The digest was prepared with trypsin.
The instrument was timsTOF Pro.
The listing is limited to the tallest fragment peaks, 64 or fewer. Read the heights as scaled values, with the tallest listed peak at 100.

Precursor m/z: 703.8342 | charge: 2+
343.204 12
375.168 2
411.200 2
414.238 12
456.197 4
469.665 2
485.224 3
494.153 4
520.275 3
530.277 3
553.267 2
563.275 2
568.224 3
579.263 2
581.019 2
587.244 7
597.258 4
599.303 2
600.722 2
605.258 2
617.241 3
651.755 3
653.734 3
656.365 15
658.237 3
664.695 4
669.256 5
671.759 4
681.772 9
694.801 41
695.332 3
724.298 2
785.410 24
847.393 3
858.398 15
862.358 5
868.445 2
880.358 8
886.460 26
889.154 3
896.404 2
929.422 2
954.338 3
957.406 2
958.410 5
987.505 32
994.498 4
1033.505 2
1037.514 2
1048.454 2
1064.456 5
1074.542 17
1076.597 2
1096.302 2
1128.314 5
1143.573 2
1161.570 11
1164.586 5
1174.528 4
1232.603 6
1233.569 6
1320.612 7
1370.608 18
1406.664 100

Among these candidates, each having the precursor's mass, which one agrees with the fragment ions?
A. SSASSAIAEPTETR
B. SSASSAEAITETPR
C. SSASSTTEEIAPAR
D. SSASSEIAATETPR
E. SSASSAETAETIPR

Best fit: C
b and y ions matched in the spectrum: 4 for A, 4 for B, 11 for C, 4 for D and 4 for E.

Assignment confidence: 0.99
Matched peaks: 343.204 (y3), 414.238 (y4), 656.365 (y6), 695.332 (parent-NH3^2), 785.410 (y7), 862.358 (b9-H2O), 868.445 (y8-H2O), 880.358 (b9), 886.460 (y8), 987.505 (y9), 1064.456 (b11), 1074.542 (y10), 1143.573 (y11-H2O), 1161.570 (y11), 1232.603 (y12), 1406.664 (parent)